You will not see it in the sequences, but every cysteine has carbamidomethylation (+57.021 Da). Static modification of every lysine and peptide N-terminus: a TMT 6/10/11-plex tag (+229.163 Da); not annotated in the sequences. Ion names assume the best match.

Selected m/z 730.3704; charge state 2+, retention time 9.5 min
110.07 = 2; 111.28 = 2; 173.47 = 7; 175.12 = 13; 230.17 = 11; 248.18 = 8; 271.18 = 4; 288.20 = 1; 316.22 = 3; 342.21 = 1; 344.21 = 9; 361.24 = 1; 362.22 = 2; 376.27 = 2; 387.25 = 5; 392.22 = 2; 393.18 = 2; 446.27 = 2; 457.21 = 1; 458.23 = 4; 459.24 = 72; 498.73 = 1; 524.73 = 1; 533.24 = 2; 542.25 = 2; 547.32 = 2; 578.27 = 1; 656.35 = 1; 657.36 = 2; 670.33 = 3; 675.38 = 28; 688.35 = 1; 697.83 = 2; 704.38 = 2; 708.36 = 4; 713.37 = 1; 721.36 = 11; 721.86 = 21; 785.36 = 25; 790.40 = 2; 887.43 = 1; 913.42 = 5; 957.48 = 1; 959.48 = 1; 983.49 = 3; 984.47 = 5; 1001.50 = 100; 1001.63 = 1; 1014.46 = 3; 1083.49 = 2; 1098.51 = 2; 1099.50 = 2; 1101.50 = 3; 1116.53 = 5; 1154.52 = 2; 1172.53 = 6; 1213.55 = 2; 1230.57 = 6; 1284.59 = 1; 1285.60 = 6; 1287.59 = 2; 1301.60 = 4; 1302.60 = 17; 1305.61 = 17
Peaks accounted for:
- y1, 175.12
- tag ion, 230.17
- y2-NH3, 271.18
- y2, 288.20
- a1, 316.22
- y3-NH3, 342.21
- b1, 344.21
- y4, 446.27
- b2, 459.24
- y5, 547.32
- y6-H2O, 657.36
- b4, 670.33
- y6, 675.38
- precursor-H2O++, 721.36
- precursor-NH3++, 721.86
- b5, 785.36
- y7, 790.40
- b6, 913.42
- y9-H2O, 983.49
- y9-NH3, 984.47
- y9, 1001.50
- b7, 1014.46
- b8-H2O, 1083.49
- y10-H2O, 1098.51
- y10-NH3, 1099.50
- b8, 1101.50
- y10, 1116.53
- b9-H2O, 1154.52
- b9, 1172.53
Match: NDPNDQTSALR (almost certain, 99%)
PTMs: only the fixed ones
Chemical formula: C56[13C]4H99N18[15N]O23
Share of listed intensity explained: 74%
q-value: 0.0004
Species: Chaetomium thermophilum
Precursor neutral mass: 1458.726 Da
Order taken from the database: P3-N4

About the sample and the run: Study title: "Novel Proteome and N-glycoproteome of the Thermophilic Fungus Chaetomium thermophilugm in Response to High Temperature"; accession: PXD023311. organism=Thermochaetoides thermophila. The sample: strain: CGMCC 3.17990; material: mycelium; medium: CCM medium; time: 3 days growth; temperature: 30, 50 and 55 °C mixed in one TMT set; fraction: 2. Digestion protease: trypsin. The fragmentation method was HCD, and the measurements were made on Q Exactive Plus.